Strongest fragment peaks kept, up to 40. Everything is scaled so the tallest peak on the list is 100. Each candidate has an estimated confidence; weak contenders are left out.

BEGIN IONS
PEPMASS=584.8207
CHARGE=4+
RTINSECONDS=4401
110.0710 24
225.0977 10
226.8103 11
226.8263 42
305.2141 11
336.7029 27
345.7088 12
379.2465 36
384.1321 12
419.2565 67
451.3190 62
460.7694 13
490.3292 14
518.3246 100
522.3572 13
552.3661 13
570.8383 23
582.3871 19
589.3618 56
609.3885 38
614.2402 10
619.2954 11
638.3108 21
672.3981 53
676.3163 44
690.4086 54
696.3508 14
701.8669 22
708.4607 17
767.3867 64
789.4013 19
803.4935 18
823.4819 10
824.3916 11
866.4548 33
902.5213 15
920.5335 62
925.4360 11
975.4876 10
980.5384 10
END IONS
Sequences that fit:
* (+304.21)-NVATLMVMDHPDVGTK(+304.21) | 0.99
Chemical formula: C89[13C]14H172N22[15N]4O30S2
Theoretical neutral mass: 2335.2525 Da
Matched intensity: 65%
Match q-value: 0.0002
Residues whose order the peaks leave open: V7-H10
Labelled peaks: 110.07 [imm H] | 305.21 [tag ion] | 384.13 [int MDH] | 419.26 [b(1)] | 451.32 [y(1)] | 460.77 [y(6)++] | 490.33 [a(2)] | 518.32 [b(2)] | 552.37 [y(2)] | 589.36 [b(3)] | 609.39 [y(3)] | 672.40 [b(4)-H2O] | 690.41 [b(4)] | 701.87 [y(10)++] | 708.46 [y(4)] | 767.39 [y(11)++] | 803.49 [b(5)] | 823.48 [y(5)] | 902.52 [y(6)-H2O] | 920.53 [y(6)]

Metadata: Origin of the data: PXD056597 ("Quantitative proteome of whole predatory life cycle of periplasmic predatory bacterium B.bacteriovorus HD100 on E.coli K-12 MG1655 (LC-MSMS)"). The sample was obtained from Bdellovibrio bacteriovorus HD100. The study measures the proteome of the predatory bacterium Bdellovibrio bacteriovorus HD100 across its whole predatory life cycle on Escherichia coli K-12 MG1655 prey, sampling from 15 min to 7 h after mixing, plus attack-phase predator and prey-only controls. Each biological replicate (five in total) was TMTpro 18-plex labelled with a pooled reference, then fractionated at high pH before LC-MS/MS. Experimental condition: strain: HD100 and K-12 MG1655; material: cell pellet; genotype: wild type; medium: Ca/HEPES buffer. The sample was digested using trypsin. Instrument | Orbitrap Fusion Lumos.